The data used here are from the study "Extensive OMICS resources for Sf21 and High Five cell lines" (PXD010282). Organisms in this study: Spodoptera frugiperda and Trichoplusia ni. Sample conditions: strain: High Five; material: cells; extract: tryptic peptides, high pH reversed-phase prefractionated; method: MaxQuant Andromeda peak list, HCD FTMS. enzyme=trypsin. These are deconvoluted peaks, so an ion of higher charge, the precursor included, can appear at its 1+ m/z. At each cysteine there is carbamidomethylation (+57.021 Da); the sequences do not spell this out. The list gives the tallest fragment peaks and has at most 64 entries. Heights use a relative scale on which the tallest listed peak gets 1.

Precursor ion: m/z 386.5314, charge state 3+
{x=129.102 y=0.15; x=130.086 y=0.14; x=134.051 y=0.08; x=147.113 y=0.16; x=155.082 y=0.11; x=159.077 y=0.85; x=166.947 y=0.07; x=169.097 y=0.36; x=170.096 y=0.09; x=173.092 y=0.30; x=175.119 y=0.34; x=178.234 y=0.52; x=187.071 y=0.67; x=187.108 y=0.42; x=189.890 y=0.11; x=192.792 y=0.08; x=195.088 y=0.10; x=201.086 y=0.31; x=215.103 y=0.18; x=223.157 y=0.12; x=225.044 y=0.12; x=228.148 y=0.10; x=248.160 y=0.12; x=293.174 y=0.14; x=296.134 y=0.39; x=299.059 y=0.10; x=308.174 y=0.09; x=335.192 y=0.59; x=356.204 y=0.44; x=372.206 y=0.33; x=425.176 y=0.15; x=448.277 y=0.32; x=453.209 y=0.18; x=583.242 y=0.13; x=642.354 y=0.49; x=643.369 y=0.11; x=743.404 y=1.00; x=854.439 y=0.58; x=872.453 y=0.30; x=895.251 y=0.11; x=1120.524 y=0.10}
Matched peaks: y1 +K = 147.113, y2 +T = 248.160, y3 +S = 335.192, y4 +I = 448.277, y5^2+ +H = 293.174, y6 +G = 642.354, y7 +T = 743.404, y7^2+ = 372.206, y8 +E = 872.453, b2 +VD = 215.103, y1-H2O = 129.102, y1-NH3 = 130.086, y8-H2O = 854.439, a2 = 187.108, internal TG = 159.077, internal AE-CO = 173.092, internal DA = 187.071, internal GH = 195.088, internal AE = 201.086, internal TGH = 296.134, internal GHI = 308.174, internal ETGH = 425.176
Proposed peptide: VDAETGHISTK
Posterior probability: 0.99
Modifications: none; Elemental formula: C48H80N14O19; Monoisotopic mass: 1156.5724 Da; Precursor mass error: -0.0 ppm; Measured neutral mass: 1156.572 Da